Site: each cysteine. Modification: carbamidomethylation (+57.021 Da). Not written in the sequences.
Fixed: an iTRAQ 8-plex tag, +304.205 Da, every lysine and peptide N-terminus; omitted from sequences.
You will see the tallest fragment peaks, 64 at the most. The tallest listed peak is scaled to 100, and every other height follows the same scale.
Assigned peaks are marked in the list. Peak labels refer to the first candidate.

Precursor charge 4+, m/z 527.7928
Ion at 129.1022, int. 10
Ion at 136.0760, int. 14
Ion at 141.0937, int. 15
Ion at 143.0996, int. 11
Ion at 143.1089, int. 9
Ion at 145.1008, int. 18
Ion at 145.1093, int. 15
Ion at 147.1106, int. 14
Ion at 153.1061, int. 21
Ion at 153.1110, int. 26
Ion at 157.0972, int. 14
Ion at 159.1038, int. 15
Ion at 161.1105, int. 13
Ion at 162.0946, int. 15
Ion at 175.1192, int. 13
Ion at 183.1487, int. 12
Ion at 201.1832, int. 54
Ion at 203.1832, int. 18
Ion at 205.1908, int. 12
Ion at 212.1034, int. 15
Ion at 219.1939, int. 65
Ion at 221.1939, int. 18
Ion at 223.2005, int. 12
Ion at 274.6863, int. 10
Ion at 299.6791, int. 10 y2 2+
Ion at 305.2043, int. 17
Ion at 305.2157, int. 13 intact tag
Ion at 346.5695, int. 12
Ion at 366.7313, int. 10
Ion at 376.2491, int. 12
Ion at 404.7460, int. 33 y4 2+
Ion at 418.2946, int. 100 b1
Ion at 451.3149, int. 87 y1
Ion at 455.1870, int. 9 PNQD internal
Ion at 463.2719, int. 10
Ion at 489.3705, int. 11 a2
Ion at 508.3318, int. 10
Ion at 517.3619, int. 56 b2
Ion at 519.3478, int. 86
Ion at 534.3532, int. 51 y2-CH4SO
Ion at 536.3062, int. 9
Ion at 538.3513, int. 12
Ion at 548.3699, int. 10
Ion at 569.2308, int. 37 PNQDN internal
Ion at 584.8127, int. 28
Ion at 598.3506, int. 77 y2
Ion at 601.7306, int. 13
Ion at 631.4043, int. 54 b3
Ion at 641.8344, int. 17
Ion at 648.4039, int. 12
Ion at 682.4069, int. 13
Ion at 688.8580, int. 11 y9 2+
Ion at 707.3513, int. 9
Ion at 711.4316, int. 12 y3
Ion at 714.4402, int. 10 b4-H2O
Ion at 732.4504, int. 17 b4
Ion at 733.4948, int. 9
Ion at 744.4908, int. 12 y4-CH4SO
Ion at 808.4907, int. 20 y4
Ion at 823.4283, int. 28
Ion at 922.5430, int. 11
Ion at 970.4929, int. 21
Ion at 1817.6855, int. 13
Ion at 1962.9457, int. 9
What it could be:
* LVNTPNQDNPLM(ox)K, probability 99%
Calculated mass: 2107.1557 Da; Matched intensity: 43%; Bonds covered: 8 of 12

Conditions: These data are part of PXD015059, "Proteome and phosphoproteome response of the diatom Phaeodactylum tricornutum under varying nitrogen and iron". Sample source (organism): Phaeodactylum tricornutum. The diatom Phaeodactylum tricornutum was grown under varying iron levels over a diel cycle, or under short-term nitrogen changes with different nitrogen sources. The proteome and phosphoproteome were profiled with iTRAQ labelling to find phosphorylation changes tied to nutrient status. Recorded for this sample: material: cells; fraction: fraction 1. Run on LTQ Orbitrap Velos.